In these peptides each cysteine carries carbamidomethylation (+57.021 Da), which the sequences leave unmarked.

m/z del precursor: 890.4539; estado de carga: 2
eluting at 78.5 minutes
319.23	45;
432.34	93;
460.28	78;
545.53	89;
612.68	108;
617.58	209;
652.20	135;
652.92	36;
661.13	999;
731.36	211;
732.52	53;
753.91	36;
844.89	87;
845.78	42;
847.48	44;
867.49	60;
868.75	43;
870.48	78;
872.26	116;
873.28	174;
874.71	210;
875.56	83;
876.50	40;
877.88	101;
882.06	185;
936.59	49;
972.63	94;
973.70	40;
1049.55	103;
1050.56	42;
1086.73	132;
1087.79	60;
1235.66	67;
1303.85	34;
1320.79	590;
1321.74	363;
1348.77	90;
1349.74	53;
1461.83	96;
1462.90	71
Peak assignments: {"y3": 319.23, "y4": 432.34, "b4": 460.28, "y5": 545.53, "y10^2": 612.68, "y11-18^2": 652.20, "y11^2": 661.13, "y6 or b12^2": 731.36, "y13^2": 753.91, "b8": 936.59, "y8": 972.63, "y8+i": 973.70, "b9": 1049.55, "b9+i": 1050.56, "y9": 1086.73, "y9+i": 1087.79, "b10": 1235.66, "y11-17": 1303.85, "y11": 1320.79, "y11+i": 1321.74, "b11": 1348.77, "b11+i": 1349.74, "b12": 1461.83, "b12+i": 1462.90}
Plausible peptides:
* LCADPHNQIWIISGR: high
Chemical formula: C78H122N24O22S
Error: +2.6 ppm
Explained intensity: 70%
Bonds covered: 10 of 14
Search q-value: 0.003
Protein match: Trehalose-phosphatase (TPS2, P31688)
Organism: Saccharomyces cerevisiae

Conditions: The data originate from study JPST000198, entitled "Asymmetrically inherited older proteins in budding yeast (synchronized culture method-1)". The sample is from Saccharomyces cerevisiae. Conditions of this sample: material: mother cells; treatment: alpha-factor synchronization; time: one cell cycle after G1 release; fraction: fraction 16. Enzyme: trypsin. Mass spectrometer used: LTQ Orbitrap. Expect fragment mass errors of up to 0.5 m/z.